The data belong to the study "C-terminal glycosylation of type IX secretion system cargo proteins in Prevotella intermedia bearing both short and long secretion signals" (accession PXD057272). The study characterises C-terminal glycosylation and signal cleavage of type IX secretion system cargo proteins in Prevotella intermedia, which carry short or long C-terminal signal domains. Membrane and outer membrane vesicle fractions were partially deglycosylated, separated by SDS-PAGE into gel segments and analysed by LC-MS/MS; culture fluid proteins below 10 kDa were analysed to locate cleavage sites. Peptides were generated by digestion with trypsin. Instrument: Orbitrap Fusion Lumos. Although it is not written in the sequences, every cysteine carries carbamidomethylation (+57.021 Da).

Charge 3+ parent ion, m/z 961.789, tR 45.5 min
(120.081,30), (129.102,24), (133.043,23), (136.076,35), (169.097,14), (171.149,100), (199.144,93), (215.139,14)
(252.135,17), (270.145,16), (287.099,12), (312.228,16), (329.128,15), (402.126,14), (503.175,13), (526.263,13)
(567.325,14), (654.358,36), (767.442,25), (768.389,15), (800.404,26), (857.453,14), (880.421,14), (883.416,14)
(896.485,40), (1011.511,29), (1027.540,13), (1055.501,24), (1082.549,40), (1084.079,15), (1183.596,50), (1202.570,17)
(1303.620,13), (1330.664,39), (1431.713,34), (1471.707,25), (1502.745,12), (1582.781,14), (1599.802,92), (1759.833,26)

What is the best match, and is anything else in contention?
VVLTDGNDFYCPATFTADEISYTRK
Reliability: 99%

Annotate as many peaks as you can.
567.325 -> y(4), 654.358 -> y(5) +S, 767.442 -> y(6) +I, 896.485 -> y(7) +E, 1011.511 -> y(8) +D, 1082.549 -> y(9) +A, 1183.596 -> y(10) +T, 1330.664 -> y(11) +F, 1431.713 -> y(12) +T, 1502.745 -> y(13) +A, 1599.802 -> y(14) +P, 800.404 -> y(14)(2+), 1759.833 -> y(15) +C, 880.421 -> y(15)(2+), 199.144 -> b(2) +VV, 312.228 -> b(3) +L, 129.102 -> y(1)-H2O, 1582.781 -> y(14)-NH3, 171.149 -> a(2), 169.097 -> int(PA), 215.139 -> int(LT), 252.135 -> int(PAT-H2O), 270.145 -> int(PAT), 287.099 -> int(DGN), 329.128 -> int(CPA), 402.126 -> int(DGND), 120.081 -> Imm-F, 133.043 -> Imm-C(cam), 136.076 -> Imm-Y

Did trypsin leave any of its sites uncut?
The chain stayed uncut after R24, which makes 1.